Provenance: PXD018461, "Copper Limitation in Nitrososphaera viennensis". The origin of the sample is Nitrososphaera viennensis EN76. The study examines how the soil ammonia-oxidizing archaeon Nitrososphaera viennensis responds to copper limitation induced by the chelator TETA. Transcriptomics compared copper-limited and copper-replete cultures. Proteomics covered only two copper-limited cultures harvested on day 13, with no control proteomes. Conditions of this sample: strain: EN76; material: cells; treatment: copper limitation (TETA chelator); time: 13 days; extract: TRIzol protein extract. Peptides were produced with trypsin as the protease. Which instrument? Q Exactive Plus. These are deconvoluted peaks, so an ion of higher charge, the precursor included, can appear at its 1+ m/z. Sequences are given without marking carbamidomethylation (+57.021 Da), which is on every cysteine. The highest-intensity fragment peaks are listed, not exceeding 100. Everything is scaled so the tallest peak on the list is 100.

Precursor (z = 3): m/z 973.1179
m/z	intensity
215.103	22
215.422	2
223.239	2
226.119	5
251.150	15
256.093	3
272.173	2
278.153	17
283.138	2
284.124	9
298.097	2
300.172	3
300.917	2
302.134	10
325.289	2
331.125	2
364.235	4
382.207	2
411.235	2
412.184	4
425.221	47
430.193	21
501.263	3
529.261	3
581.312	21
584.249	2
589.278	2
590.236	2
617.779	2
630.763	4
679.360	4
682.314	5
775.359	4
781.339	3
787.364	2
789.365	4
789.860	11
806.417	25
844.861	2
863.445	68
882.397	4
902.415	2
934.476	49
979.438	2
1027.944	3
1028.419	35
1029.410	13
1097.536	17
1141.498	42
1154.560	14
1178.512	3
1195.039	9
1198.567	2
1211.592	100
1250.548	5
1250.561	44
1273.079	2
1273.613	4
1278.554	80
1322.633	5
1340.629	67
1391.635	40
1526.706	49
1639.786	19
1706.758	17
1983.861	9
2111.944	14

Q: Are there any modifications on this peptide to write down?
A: No, none to report.

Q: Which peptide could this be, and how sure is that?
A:
1. VDSAGVCHSDLHLWEGGYAGPQGVFMK 99%

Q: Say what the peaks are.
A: 278.153 (y2), 425.221 (y3), 581.312 (y5), 806.417 (y7), 863.445 (y8), 934.476 (y9), 1097.536 (y10), 1154.560 (y11), 1211.592 (y12), 1340.629 (y13), 1526.706 (y14), 1639.786 (y15), 1195.039 (y21++), 1273.079 (y23++), 215.103 (b2), 302.134 (b3), 430.193 (b5), 529.261 (b6), 1028.419 (b10), 1141.498 (b11), 1278.554 (b12), 1391.635 (b13), 789.365 (b14++), 1706.758 (b15), 882.397 (b16++), 1983.861 (b18), 1027.944 (b19++), 2111.944 (b20), 1322.633 (y13-H2O), 284.124 (b3-H2O), 412.184 (b5-H2O), 630.763 (b12-H2O++), 501.263 (a6), 1250.561 (a12), 226.119 (internal PQ), 251.150 (internal LH), 272.173 (internal LW-CO), 283.138 (internal GPQ), 298.097 (internal CH), 300.172 (internal LW), 331.125 (internal DSAG), 364.235 (internal LHL), 382.207 (internal PQGV)

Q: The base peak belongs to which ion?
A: The peak at m/z 1211.592 is assigned to y12, which represents the last 12 residues (GGYAGPQGVFMK), charge 1+.

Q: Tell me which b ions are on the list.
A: b2, b3, b5, b6, b10, b11, b12, b13, b14, b15, b16, b18, b19 and b20.